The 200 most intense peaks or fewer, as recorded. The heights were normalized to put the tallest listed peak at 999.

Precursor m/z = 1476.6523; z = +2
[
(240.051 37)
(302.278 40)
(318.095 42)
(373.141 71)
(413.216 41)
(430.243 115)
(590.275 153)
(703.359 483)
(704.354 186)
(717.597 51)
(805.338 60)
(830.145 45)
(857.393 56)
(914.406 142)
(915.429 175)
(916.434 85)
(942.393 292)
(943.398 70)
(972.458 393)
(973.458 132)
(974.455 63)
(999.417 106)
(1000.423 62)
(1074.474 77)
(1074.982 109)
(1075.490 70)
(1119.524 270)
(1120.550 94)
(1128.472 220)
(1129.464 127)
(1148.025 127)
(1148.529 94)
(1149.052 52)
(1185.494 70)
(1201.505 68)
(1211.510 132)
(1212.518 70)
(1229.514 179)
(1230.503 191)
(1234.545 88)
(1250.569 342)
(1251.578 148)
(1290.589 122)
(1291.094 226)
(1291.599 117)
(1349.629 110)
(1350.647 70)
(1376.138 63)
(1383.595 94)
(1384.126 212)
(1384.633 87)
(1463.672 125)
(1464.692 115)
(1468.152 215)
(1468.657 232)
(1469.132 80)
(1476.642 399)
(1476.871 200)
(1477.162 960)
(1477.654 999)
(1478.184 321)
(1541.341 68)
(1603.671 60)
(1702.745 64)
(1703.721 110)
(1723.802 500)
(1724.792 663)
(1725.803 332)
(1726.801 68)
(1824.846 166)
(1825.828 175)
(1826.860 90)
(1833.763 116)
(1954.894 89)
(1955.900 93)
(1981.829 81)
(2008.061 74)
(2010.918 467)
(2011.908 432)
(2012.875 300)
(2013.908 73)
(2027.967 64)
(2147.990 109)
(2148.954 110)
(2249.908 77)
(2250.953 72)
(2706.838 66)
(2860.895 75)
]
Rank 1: ADADLGDFHGETPYNVMFGPDIC[Carbamidomethyl]GPTR (confidence 0.99)
Mods: carbamidomethylation on C23 | Molecular formula: C128H186N34O43S2 | Theoretical neutral mass: 2951.2854 Da | Error: +1.6 ppm | Cleavages seen: 17 of 26 | Precursor neutral mass: 2951.290 Da
Peak identities:
  373.141 b4
  413.216 y4-NH3
  430.243 y4
  590.275 y5
  703.359 y6
  805.338 b8
  914.406 a9
  915.429 y8
  916.434 y8 13C
  942.393 b9
  943.398 b9 13C
  972.458 y9
  973.458 y9 13C
  974.455 y9 13C2
  999.417 b10
  1000.423 b10 13C
  1074.474 y19++
  1074.982 y19++ 13C
  1075.490 y19++ 13C2
  1119.524 y10
  1128.472 b11
  1148.025 y20++
  1148.529 y20++ 13C
  1211.510 b12-H2O
  1212.518 b12-H2O 13C
  1229.514 b12
  1250.569 y11
  1251.578 y11 13C
  1290.589 y23++
  1291.094 y23++ 13C
  1291.599 y23++ 13C2
  1349.629 y12
  1383.595 y25++
  1463.672 y13
  1468.152 precursor-NH3++
  1468.657 precursor-NH3++ 13C
  1603.671 b15
  1702.745 b16
  1723.802 y15
  1724.792 y15 13C
  1725.803 y15 13C2
  1726.801 y15 13C3
  1824.846 y16
  1833.763 b17
  2010.918 y18
  2011.908 y18 13C
  2147.990 y19
  2249.908 b21

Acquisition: Cleaved with trypsin. Fragmented using HCD.